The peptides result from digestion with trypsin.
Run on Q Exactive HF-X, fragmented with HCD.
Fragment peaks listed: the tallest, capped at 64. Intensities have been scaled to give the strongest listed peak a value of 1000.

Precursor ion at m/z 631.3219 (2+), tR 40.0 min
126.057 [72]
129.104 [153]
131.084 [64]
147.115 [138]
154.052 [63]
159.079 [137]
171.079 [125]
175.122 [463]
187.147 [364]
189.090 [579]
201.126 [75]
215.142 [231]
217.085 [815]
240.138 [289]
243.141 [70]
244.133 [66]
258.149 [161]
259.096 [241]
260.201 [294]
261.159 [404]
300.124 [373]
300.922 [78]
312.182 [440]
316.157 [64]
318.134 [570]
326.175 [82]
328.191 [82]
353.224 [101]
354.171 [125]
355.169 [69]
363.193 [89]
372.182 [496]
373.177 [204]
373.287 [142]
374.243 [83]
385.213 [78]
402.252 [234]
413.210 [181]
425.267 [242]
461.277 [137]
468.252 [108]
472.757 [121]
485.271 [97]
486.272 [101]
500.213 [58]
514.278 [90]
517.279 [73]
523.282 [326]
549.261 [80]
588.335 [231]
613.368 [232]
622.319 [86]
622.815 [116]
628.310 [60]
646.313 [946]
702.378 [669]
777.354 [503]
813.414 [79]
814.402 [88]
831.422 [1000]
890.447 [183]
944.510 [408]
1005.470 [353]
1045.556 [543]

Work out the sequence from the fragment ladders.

Neutral precursor mass: 1260.629 Da, from m/z 631.3219 at charge 2+.

y series, read from the C-terminus, starting from water plus a proton (19.018):
y1 175.122: +156.104 = R
y2 312.182: +137.060 = H
y3 425.267: +113.085 = L/I
y4 588.335: +163.068 = Y
y5 702.378: +114.043 = N
y6 831.422: +129.044 = E
y7 944.510: +113.088 = L/I
y8 1045.556: +101.046 = T
Difference between MH+ and the last y ion: 216.08 = tentatively D + T, or E + S, order unknown

b series read N-terminus first; origin at a proton (1.007):
b2 217.085: +216.078 = tentatively D + T, or E + S, order unknown
b3 318.134: +101.049 = T

These singly charged ions give only part of the sequence: <gap 216.078>TLENYLHR. I and L are not distinguished.

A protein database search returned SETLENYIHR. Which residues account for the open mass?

216.078 = SE (calculated 216.075)
The whole peptide comes to 1260.610 Da, against 1260.629 measured.

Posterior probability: 0.99
Ion assignments: 175.122 is y1, 187.147 is int(TL-CO), 189.090 is a2, 215.142 is int(TL), 217.085 is b2, 300.124 is b3-H2O, 312.182 is y2, 318.134 is b3, 413.210 is b4-H2O, 425.267 is y3, 472.757 is y7^2, 514.278 is y8-H2O^2, 523.282 is y8^2, 588.335 is y4, 622.319 is parent-H2O^2, 622.815 is parent-H2O^2 13C, 702.378 is y5, 813.414 is y6-H2O, 814.402 is y6-NH3, 831.422 is y6, 944.510 is y7, 1045.556 is y8